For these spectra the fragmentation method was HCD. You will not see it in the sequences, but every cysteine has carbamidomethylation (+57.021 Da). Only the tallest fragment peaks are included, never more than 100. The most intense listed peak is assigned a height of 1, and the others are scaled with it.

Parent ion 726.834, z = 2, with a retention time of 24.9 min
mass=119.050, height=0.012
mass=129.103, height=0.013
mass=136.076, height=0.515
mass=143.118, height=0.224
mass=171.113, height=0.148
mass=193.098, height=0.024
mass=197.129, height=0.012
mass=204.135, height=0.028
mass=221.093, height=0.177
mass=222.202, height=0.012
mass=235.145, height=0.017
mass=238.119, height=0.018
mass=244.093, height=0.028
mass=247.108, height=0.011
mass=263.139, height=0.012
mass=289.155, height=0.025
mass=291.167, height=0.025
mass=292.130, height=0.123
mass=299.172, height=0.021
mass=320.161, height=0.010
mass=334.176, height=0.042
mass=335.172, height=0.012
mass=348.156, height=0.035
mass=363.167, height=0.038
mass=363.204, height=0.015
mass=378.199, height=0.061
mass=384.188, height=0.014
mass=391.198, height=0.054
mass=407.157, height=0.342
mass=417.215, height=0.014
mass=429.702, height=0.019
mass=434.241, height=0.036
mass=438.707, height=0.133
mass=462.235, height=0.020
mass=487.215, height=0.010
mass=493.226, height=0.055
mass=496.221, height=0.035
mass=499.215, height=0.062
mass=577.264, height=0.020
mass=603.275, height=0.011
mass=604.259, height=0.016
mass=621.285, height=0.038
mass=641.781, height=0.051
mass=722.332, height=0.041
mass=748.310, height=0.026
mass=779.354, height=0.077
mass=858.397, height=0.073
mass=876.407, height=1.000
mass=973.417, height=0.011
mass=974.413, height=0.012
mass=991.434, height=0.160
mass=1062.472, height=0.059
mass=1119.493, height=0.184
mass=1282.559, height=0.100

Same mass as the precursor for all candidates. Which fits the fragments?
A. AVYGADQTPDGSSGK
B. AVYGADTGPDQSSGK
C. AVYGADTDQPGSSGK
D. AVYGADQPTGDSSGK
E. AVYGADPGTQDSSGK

E
Match counts for b and y ions: 16 for A, 17 for B, 16 for C, 17 for D and 20 for E.

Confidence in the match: high, 99%
Fragment ions: 204.135 y(2); 291.167 y(3); 378.199 y(4); 493.226 y(5); 621.285 y(6); 722.332 y(7); 779.354 y(8); 876.407 y(9); 438.707 y(9)^2+; 991.434 y(10); 496.221 y(10)^2+; 1062.472 y(11); 1119.493 y(12); 1282.559 y(13); 641.781 y(13)^2+; 171.113 b(2); 334.176 b(3); 391.198 b(4); 462.235 b(5); 577.264 b(6); 129.103 y(1)-18; 603.275 y(6)-18; 604.259 y(6)-17; 858.397 y(9)-18; 429.702 y(9)-18^2+; 973.417 y(10)-18; 974.413 y(10)-17; 487.215 y(10)-18^2+; 143.118 a(2); 363.204 a(4); 434.241 a(5); 193.098 internal YG-28; 221.093 internal YG; 235.145 internal VY-28; 244.093 internal QD; 263.139 internal VY; 292.130 internal YGA; 320.161 internal VYG; 384.188 internal PGTQ; 407.157 internal YGAD; 499.215 internal PGTQD; 136.076 immonium Y